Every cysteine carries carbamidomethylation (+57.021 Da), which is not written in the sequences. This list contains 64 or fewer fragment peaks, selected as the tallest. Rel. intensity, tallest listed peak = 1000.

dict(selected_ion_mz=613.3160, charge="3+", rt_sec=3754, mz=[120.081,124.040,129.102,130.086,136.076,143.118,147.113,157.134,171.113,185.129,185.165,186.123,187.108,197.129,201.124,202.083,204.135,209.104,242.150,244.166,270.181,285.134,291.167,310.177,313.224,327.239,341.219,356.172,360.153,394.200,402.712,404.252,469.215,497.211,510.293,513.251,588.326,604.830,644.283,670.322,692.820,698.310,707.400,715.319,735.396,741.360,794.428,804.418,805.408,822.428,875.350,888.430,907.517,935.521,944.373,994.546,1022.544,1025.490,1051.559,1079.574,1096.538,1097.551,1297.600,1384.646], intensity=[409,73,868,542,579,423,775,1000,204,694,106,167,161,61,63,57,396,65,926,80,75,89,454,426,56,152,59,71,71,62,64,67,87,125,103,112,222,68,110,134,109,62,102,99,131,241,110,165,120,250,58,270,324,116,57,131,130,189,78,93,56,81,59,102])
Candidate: LAGLVSSNAHFACSLYK, 99%
Modified residues: only the fixed ones | Formula: C82H128N22O24S | Explained intensity: 66% | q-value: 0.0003
Ions assigned: y1 at 147.113, y2 at 310.177, y4 at 510.293, y5 at 670.322, y6 at 741.360, y7 at 888.430, y8 at 1025.490, y8^2 at 513.251, y11 at 1297.600, y12^2 at 692.820, b2 at 185.129, b3 at 242.150, y1-H2O at 129.102, y1-NH3 at 130.086, b11-H2O at 1079.574, a2 at 157.134, int GL-CO at 143.118, int GL at 171.113, int VS at 187.108, int SL at 201.124, int SN at 202.083, int AH at 209.104, int GLV at 270.181, int HF at 285.134, int AGLV at 341.219, int AHF at 356.172, int SSNA at 360.153, immonium F at 120.081, immonium Y at 136.076

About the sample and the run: Digestion of the proteins employed trypsin. Measured on Q Exactive (HCD).